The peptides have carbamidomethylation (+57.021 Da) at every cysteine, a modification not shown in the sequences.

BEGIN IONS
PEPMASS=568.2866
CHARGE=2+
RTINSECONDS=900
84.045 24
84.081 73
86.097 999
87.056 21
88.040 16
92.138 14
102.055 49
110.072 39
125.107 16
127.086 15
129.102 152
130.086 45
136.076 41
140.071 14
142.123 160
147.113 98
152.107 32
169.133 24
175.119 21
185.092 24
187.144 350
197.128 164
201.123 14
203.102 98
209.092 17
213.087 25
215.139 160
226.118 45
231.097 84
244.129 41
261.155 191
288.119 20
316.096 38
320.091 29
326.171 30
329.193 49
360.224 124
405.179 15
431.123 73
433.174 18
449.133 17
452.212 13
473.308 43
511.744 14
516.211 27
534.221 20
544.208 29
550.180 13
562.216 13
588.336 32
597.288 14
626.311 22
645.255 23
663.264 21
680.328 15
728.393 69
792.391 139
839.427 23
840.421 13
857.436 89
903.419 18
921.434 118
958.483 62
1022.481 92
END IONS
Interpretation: ITEGM(+15.99)DIVNK
Confidence: almost certain, 99%
PTMs: oxidation on M5
Elemental formula: C47H82N12O18S
Theoretical neutral mass: 1134.5591 Da
Explained intensity: 81%
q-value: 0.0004
Source protein: Peptidyl-prolyl cis-trans isomerase (ppiB, C7G6M5)
Fragment matches: [(84.045, "imm. E-18"), (84.081, "imm. K-17"), (86.097, "imm. L/I"), (87.056, "imm. N"), (88.040, "imm. D"), (102.055, "imm. E"), (129.102, "y1-18"), (130.086, "y1-17"), (147.113, "y1"), (187.144, "a2"), (197.128, "b2-18"), (203.102, "internal-TE-28"), (213.087, "internal-TE-18"), (215.139, "b2"), (231.097, "internal-TE"), (244.129, "y2-17"), (261.155, "y2"), (288.119, "internal-TEG"), (320.091, "internal-GM(+15.99)D"), (326.171, "b3-18"), (360.224, "y3"), (433.174, "internal-GM(+15.99)DI"), (449.133, "internal-EGM(+15.99)D"), (452.212, "y8-18^2+"), (473.308, "y4"), (511.744, "y9^2+"), (588.336, "y5"), (645.255, "b6-18"), (663.264, "b6"), (728.393, "y7-64"), (792.391, "y7"), (857.436, "y8-64"), (903.419, "y8-18"), (921.434, "y8"), (958.483, "y9-64"), (1022.481, "y9")]

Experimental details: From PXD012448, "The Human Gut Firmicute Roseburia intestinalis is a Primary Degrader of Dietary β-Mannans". The origin of the sample is Roseburia intestinalis L1-82. The study asks how the gut Firmicute Roseburia intestinalis degrades dietary β-mannans. Cultures grown on YCFA with glucose or acetylated galactoglucomannan (AcGGM) as sole carbon source were compared by label-free proteomics of gel-fractionated proteins. Conditions of this sample: strain: L1-82; genome: PRJNA30005; medium: YCFA with 0.5% acetylated galactoglucomannan; time: mid-exponential phase. The digestion used trypsin. The instrument in this experiment was Q Exactive; ions were fragmented by HCD.